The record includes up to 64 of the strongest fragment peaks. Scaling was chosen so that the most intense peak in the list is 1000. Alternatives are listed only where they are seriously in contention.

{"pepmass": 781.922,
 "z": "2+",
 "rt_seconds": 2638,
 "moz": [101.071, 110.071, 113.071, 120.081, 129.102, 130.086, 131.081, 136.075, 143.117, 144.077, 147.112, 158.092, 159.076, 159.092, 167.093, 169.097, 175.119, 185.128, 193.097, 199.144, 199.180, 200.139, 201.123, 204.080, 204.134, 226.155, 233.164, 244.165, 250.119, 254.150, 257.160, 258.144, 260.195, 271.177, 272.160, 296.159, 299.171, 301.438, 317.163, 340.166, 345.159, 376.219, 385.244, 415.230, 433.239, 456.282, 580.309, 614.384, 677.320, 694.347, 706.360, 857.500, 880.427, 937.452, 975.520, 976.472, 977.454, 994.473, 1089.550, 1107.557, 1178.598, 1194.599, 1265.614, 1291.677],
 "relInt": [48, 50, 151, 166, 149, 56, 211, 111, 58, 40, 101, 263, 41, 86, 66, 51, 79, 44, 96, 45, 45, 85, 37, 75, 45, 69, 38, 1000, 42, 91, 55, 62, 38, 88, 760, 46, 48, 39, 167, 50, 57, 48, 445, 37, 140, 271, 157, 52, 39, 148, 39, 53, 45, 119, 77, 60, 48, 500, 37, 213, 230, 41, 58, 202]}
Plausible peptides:
  [Carbamidomethyl]-TLLAIGGWNFGTQK (fairly confident, 85%)
Modifications: carbamidomethylation on the N-terminus; Elemental formula: C72H111N19O20; Share of listed intensity explained: 71%; Backbone bonds with an ion: 12 of 13; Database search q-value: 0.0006; Observed mass: 1561.829 Da
Ions assigned:
244.165	a2
272.160	b2
994.473	y9
385.244	b3
456.282	b4
1178.598	y11
1107.557	y10
131.081	a1
1291.677	y12
120.081	immonium F
580.309	y5
129.102	y1-H2O
694.347	y6
433.239	y4
937.452	y8
147.112	y1
254.150	b2-H2O
159.092	immonium W
258.144	y2-NH3
130.086	y1-NH3
257.160	y2-H2O
376.219	y3
101.071	immonium Q
299.171	internal AIGG
977.454	y9-NH3
880.427	y7
185.128	internal LA
159.076	b1
677.320	y6-NH3
415.230	y4-H2O
1089.550	y10-H2O

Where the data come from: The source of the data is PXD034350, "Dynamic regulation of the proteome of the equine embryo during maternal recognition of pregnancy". Sample organism: Equus caballus. The study examines how the proteome and transcriptome of the equine embryo change during maternal recognition of pregnancy. Embryos were collected by uterine flushing from mares on days 10 to 13 after ovulation, and proteins were compared mainly between small (≤5 mm) and large (≥7 mm) embryos. Experimental condition: material: embryo (conceptus). Cleavage enzyme: trypsin. MS instrument: Q Exactive HF | fragmentation: HCD.